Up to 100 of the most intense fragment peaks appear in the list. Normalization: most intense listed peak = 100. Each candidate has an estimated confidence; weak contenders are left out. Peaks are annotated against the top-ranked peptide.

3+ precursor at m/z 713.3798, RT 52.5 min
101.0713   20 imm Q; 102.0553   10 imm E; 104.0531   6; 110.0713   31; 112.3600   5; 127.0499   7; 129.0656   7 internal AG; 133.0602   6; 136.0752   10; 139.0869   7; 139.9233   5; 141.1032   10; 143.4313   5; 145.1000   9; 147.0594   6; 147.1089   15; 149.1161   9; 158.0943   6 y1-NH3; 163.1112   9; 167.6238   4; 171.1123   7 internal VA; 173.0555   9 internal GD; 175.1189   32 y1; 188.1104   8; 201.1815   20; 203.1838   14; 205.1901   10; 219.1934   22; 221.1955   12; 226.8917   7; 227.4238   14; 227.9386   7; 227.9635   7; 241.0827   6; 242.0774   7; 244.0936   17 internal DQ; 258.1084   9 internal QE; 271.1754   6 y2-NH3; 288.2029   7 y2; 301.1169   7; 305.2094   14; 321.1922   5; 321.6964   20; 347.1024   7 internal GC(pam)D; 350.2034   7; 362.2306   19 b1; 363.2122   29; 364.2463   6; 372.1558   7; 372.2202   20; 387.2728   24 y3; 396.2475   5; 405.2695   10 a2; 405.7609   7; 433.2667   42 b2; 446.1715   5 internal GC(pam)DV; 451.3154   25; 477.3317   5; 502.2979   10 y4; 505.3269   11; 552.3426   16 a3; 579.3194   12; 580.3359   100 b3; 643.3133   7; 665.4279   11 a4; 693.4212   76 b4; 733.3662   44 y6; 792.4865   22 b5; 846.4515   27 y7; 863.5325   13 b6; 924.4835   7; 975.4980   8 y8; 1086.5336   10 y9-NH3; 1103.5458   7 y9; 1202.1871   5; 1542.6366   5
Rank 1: (itraq8)-GAFLVAGDQELGC(pam)DVLR
Conf.: 75%
Could also be: none found
Precursor neutral mass: 2137.118 Da

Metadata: The biological material was derived from Capra hircus. Experimental condition: strain: Anhui white goat; material: ovary; itraq mix: prepubertal and pubertal ovaries. The proteins were cleaved with trypsin. Tandem mass spectra were obtained on Q Exactive HF.